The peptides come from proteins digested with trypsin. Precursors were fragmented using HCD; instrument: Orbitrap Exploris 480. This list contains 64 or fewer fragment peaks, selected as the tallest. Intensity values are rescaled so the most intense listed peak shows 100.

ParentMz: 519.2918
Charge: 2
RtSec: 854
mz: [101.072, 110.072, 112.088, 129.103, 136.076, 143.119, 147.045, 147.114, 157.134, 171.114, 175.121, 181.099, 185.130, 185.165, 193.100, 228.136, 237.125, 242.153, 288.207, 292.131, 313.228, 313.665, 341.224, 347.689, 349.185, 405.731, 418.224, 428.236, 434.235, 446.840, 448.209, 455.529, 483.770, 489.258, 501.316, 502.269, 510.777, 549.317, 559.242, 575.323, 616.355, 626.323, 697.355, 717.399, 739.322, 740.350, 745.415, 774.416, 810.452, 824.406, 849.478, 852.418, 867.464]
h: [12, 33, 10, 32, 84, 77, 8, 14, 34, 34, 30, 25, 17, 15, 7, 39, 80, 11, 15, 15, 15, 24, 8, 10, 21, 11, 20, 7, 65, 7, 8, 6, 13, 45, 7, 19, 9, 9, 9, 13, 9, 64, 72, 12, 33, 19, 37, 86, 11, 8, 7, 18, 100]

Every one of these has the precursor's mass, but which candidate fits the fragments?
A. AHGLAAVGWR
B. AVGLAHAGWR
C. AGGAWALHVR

B fits best. Matching b and y ions: 3 for A, 15 for B and 2 for C.

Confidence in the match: secure, 99%
Peak labels:
110.072: imm H
112.088: imm R-17
143.119: a2
157.134: internal-LA-28
171.114: b2
175.121: y1
185.130: internal-LA
228.136: b3
242.153: internal-GLA
313.228: a4
313.665: y5^2+
341.224: b4
349.185: y6^2+
405.731: y7^2+
418.224: y3
434.235: y8^2+
483.770: y9^2+
489.258: y4
510.777: precursor-17^2+
549.317: b6
626.323: y5
697.355: y6
810.452: y7
867.464: y8